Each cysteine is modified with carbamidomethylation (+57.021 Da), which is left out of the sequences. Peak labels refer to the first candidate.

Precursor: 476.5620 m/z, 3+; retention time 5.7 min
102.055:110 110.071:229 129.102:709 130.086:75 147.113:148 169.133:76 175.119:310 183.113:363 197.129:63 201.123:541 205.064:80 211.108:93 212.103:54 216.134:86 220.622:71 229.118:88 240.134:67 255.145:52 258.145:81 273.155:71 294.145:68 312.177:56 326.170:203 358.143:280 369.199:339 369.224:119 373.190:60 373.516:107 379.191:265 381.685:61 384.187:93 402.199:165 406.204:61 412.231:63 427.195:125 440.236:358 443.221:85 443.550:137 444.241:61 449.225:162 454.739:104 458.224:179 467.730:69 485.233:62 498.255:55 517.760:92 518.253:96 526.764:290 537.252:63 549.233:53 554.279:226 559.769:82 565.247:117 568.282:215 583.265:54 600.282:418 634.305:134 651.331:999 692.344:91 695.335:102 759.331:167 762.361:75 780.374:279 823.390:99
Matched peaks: 175.119 -> y1 +R, 312.177 -> y2 +H, 369.199 -> y3 +G, 440.236 -> y4 +A, 220.622 -> y4 2+, 554.279 -> y5 +N, 651.331 -> y6 +P, 326.170 -> y6 2+, 780.374 -> y7 +E, 454.739 -> y8 2+ +K, 498.255 -> y9 2+ +S, 526.764 -> y10 2+ +G, 600.282 -> y11 2+ +M(+15.99), 229.118 -> b2 +EV, 537.252 -> y5-NH3, 634.305 -> y6-NH3, 762.361 -> y7-H2O, 381.685 -> y7-H2O 2+, 517.760 -> y10-H2O 2+, 518.253 -> y10-NH3 2+, 568.282 -> y11-CH4SO 2+, 211.108 -> b2-H2O, 358.143 -> b3-H2O, 759.331 -> b7-H2O, 102.055 -> a1, 201.123 -> a2, 205.064 -> internal M(+15.99)G, 212.103 -> internal PN, 216.134 -> internal SK, 240.134 -> internal KE-H2O, 255.145 -> internal GSK-H2O, 258.145 -> internal KE, 273.155 -> internal GSK, 402.199 -> internal GSKE, 110.071 -> Imm-H
First choice: EVM(+15.99)GSKEPNAGHR 0.99
Modified residues: oxidation on M3; Molecular formula: C57H94N20O21S; Share of listed intensity explained: 64%; Backbone bonds with an ion: 11 of 12; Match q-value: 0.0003; Organism: Homo sapiens; Order not fixed by the main ion series: E1-V2

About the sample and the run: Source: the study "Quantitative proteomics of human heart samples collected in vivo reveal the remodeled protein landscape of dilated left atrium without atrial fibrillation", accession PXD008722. In terms of species, the sample is from Homo sapiens. The sample: material: right atrium biopsy; clinical group: mitral valve regurgitation; fraction: 10. The protease here was trypsin. For these measurements the instrument was Q Exactive and fragmentation was done by HCD.